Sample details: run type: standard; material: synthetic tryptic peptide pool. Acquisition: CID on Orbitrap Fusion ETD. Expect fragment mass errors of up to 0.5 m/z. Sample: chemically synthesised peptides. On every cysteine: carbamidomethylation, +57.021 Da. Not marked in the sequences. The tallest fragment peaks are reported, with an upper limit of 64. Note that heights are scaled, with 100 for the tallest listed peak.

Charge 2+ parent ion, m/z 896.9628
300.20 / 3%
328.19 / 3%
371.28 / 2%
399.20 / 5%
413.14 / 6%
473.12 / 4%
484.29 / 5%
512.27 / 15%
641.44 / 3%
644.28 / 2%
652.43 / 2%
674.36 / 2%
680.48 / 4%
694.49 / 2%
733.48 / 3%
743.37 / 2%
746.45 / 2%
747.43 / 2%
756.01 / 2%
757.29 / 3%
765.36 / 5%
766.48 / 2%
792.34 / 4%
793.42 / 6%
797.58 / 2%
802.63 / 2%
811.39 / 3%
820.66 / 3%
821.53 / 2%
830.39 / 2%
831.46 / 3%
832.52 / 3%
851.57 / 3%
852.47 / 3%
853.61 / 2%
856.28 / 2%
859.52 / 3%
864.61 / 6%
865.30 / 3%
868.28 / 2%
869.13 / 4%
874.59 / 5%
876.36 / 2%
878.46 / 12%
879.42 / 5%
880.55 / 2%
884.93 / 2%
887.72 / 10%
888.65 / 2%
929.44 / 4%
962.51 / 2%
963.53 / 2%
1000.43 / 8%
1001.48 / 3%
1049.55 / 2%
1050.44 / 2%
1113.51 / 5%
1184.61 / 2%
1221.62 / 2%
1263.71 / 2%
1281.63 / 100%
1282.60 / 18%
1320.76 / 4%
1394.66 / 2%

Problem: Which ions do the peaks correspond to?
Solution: 473.12 = y4; 929.44 = y8; 1000.43 = y9; 1113.51 = y10; 1184.61 = y11; 1281.63 = y12; 641.44 = y12(2+); 1394.66 = y13; 733.48 = y14(2+); 328.19 = b3; 399.20 = b4; 512.27 = b5; 680.48 = b7; 793.42 = b8; 864.61 = b9; 1221.62 = b12; 1320.76 = b13; 300.20 = a3; 371.28 = a4; 484.29 = a5; 652.43 = a7; 887.72 = precursor-H2O(2+); 1001.48 = y9 M+1; 1282.60 = y12 M+1

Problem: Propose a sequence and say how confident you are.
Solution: LVDAIPALADELVMEHG (0.99)

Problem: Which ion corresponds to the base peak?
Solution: What appears at m/z 1281.63 is y12, namely the last 12 residues (PALADELVMEHG), charge 1+.

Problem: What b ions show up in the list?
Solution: b3, b4, b5, b7, b8, b9, b12 and b13.

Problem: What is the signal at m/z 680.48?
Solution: That peak, m/z 680.48, is b7: the first 7 residues (LVDAIPA), charge 1+.

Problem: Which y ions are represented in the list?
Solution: y4, y8, y9, y10, y11, y12, y13 and y14.